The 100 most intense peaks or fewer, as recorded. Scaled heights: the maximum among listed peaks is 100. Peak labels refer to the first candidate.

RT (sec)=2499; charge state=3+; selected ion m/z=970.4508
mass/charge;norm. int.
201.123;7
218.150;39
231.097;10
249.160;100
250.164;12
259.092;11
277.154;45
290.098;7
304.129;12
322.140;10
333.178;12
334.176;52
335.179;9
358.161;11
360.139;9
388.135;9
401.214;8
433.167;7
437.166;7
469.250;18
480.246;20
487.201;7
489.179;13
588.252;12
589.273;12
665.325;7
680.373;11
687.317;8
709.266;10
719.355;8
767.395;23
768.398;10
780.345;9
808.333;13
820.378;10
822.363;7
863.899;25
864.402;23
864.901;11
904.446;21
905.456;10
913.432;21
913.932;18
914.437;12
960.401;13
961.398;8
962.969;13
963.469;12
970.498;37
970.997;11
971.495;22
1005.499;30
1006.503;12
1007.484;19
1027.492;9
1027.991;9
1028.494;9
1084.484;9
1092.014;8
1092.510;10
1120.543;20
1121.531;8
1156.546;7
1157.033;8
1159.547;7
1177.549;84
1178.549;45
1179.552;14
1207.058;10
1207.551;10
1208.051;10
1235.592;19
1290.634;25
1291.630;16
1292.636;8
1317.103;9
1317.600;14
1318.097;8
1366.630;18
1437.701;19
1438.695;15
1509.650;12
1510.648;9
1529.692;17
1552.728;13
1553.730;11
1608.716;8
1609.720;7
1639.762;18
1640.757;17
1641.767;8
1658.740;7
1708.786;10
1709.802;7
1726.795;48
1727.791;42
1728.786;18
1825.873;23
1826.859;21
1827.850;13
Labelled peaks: y2-17 = 201.12, y2 = 218.15, internal-TE = 231.10, a2 = 249.16, a2 iso1 = 250.16, internal-EE = 259.09, b2 = 277.15, internal-SSD = 290.10, internal-GYT-18 = 304.13, internal-GYT = 322.14, y3 = 333.18, b3 = 334.18, b3 iso1 = 335.18, internal-EEV = 358.16, internal-TEE = 360.14, internal-EEE = 388.14, internal-SSDF = 437.17, y4 = 480.25, internal-EEEV = 487.20, y11^2 = 589.27, y13^2 = 719.36, y7 = 767.40, y7 iso1 = 768.40, y15^2 = 820.38, y16^2 = 863.90, y16^2 iso1 = 864.40, y16^2 iso2 = 864.90, y8 = 904.45, y8 iso1 = 905.46, y17^2 = 913.43, y17^2 iso1 = 913.93, y17^2 iso2 = 914.44, y18^2 = 962.97, y18^2 iso1 = 963.47, y9 = 1005.50, y9 iso1 = 1006.50, y19^2 = 1027.49, y19^2 iso1 = 1027.99, y19^2 iso2 = 1028.49, b9 = 1084.48, y20^2 = 1092.01, y20^2 iso1 = 1092.51, y11-18 = 1159.55, y11 = 1177.55, y11 iso1 = 1178.55, y11 iso2 = 1179.55, y22^2 = 1207.06, y22^2 iso1 = 1207.55, y22^2 iso2 = 1208.05, y12 = 1290.63, y12 iso1 = 1291.63, y12 iso2 = 1292.64, y24^2 = 1317.10, y24^2 iso1 = 1317.60, y24^2 iso2 = 1318.10, y13 = 1437.70, y13 iso1 = 1438.70, y14 = 1552.73, y14 iso1 = 1553.73, y15 = 1639.76, y15 iso1 = 1640.76, y15 iso2 = 1641.77, y16-18 = 1708.79, y16-18 iso1 = 1709.80, y16 = 1726.80, y16 iso1 = 1727.79, y16 iso2 = 1728.79, y17 = 1825.87
Possible sequences:
1) YLGYTEEEVVSSDFIGDTHSSIFDAK (confident)
Modifications: none | Chemical formula: C130H189N29O47 | Theoretical neutral mass: 2908.3291 Da | Precursor error: +0.5 ppm | Share of listed intensity explained: 75% | Bond coverage: 19 of 25 | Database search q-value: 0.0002 | Source protein: Glyceraldehyde-3-phosphate dehydrogenase (PMEA_00016227, A0AAU9X3G9) | Position in protein: 273-298 | Measured neutral mass: 2908.331 Da | Residues whose order the peaks leave open: Y1-L2, T5-E6, G16-D17, S20-I22, A25-K26

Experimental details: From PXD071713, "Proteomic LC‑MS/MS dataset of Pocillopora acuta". The material is from Pocillopora acuta. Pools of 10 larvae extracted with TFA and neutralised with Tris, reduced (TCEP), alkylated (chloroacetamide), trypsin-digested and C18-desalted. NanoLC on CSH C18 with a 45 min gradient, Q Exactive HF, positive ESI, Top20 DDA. The sample: material: whole larvae (pool of 10); time: stage 4 settler. Cleavage enzyme: trypsin. The measurements used Q Exactive HF as the mass spectrometer and HCD for fragmentation.